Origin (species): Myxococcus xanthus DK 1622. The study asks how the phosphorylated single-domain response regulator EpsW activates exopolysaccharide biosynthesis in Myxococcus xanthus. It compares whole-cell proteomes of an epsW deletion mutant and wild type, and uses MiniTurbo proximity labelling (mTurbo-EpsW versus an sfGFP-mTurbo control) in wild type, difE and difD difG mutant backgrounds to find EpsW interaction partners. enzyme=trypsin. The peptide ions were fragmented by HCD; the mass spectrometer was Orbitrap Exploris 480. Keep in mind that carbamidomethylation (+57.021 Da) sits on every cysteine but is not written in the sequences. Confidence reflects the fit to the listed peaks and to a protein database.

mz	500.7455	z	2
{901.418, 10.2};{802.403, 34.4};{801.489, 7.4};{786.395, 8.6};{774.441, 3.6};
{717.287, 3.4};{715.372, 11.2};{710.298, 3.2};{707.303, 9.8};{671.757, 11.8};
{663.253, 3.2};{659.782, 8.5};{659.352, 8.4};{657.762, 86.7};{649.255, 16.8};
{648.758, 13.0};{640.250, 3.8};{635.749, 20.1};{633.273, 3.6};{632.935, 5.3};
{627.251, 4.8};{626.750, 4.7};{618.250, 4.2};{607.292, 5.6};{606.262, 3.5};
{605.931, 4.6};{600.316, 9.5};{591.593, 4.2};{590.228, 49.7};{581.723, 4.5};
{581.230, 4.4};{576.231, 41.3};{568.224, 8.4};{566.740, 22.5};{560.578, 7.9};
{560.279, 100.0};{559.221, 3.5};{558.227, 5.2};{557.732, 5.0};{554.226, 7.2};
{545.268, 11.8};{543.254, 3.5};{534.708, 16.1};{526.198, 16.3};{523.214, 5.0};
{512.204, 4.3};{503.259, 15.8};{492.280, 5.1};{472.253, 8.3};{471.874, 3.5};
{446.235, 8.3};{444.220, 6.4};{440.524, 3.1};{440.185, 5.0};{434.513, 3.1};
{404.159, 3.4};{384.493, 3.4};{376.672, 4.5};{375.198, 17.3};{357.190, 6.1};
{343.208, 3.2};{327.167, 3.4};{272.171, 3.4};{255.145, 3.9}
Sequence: VDWQEAPR - 90%
Modified residues: none; Monoisotopic mass: 999.4774 Da; Error: -0.9 ppm; Intensity explained: 7%; From protein: Polyketide synthase (MXAN_4528, Q1D3S7); Residues: 1224-1231; Order not fixed by the main ion series: P7-R8
Ion assignments: 255.145 -> y2-NH3, 272.171 -> y2, 343.208 -> y3, 472.253 -> y4, 512.204 -> b4-NH3, 600.316 -> y5, 786.395 -> y6, 901.418 -> y7